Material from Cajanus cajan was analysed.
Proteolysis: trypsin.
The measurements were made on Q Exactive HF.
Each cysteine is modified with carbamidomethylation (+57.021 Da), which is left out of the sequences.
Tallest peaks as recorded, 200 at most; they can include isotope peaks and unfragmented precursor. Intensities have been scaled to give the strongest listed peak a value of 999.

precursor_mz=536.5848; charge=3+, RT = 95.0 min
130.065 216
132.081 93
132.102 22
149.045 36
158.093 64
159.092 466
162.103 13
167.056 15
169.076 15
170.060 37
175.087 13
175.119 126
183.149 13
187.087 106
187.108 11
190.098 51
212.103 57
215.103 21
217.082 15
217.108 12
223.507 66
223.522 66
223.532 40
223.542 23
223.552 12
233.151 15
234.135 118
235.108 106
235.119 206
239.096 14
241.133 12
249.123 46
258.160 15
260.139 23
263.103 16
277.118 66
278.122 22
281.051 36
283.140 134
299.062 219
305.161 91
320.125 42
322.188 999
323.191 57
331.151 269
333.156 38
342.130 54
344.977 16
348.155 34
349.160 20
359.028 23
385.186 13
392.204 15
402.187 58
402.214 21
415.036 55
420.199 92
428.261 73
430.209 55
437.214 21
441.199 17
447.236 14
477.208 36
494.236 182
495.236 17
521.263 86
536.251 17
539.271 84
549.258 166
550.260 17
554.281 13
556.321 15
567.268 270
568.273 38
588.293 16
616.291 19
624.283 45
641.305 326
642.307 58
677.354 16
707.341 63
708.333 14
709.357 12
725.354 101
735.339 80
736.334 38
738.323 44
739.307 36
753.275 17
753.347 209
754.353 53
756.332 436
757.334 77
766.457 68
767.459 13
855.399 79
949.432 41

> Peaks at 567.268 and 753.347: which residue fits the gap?
The two peaks differ by 186.079; this matches tryptophan (W), residue mass 186.079.

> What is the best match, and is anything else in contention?
1) HPNAFWVDFGDFR, confident, 99%

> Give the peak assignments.
175.119 = y1; 322.188 = y2; 437.214 = y3; 494.236 = y4; 641.305 = y5; 756.332 = y6; 855.399 = y7; 235.119 = b2; 175.087 = b3(2+); 420.199 = b4; 567.268 = b5; 753.347 = b6; 158.093 = y1-17; 305.161 = y2-17; 477.208 = y4-17; 624.283 = y5-17; 738.323 = y6-18; 739.307 = y6-17; 217.108 = b2-18; 331.151 = b3-18; 402.187 = b4-18; 549.258 = b5-18; 735.339 = b6-18; 949.432 = b8-18; 392.204 = a4; 539.271 = a5; 725.354 = a6; 187.108 = int. VD-28; 212.103 = int. PN; 215.103 = int. VD; 235.108 = int. DF-28; 263.103 = int. DF; 283.140 = int. PNA; 320.125 = int. DFG; 333.156 = int. NAF; 430.209 = int. PNAF; 616.291 = int. PNAFW; 159.092 = imm(W); 323.191 = y2+i; 495.236 = y4+i; 550.260 = b5-18+i; 568.273 = b5+i; 642.307 = y5+i; 754.353 = b6+i; 757.334 = y6+i

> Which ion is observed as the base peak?
m/z 322.188 is due to y2, that is, the last 2 residues (FR), charge 1+.

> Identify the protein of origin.
Uncharacterized protein (KK1_008621, A0A151TQX7), residues 192 to 204.